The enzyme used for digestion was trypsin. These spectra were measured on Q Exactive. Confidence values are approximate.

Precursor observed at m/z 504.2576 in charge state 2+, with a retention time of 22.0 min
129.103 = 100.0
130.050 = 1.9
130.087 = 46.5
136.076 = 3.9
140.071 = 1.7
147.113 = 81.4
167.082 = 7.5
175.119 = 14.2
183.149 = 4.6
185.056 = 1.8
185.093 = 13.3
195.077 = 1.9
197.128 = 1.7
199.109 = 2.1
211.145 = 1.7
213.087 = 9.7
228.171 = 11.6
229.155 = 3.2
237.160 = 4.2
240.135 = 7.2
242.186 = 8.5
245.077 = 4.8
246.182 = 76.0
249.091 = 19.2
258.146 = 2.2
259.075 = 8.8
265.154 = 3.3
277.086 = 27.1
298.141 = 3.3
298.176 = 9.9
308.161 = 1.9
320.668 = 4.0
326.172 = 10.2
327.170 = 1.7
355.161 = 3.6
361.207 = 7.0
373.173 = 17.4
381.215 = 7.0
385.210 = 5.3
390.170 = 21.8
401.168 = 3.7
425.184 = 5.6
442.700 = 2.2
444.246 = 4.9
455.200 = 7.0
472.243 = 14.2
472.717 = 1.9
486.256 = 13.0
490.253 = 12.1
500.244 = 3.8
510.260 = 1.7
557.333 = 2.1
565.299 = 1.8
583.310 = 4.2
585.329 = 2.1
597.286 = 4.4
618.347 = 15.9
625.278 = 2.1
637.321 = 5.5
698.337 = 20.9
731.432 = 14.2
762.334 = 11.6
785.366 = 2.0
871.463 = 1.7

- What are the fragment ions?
  147.113 = y1 +K; 246.182 = y2 +V; 361.207 = y3 +D; 490.253 = y4 +E; 618.347 = y5 +K; 731.432 = y6 +I; 277.086 = b2 +M(ox)E; 390.170 = b3 +I; 762.334 = b6 +KED; 129.103 = y1-H2O; 130.087 = y1-NH3; 228.171 = y2-H2O; 229.155 = y2-NH3; 472.243 = y4-H2O; 213.087 = b2-CH4SO; 259.075 = b2-H2O; 326.172 = b3-CH4SO; 583.310 = b5-CH4SO; 698.337 = b6-CH4SO; 249.091 = a2; 240.135 = internal KE-H2O; 242.186 = internal IK; 245.077 = internal ED; 258.146 = internal KE; 355.161 = internal KED-H2O; 373.173 = internal KED; 486.256 = internal IKED

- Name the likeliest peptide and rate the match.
  1. M(ox)EIKEDVK - near certain

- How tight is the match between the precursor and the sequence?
  Taking 504.2575 as the calculated m/z, the error equals +0.1 ppm.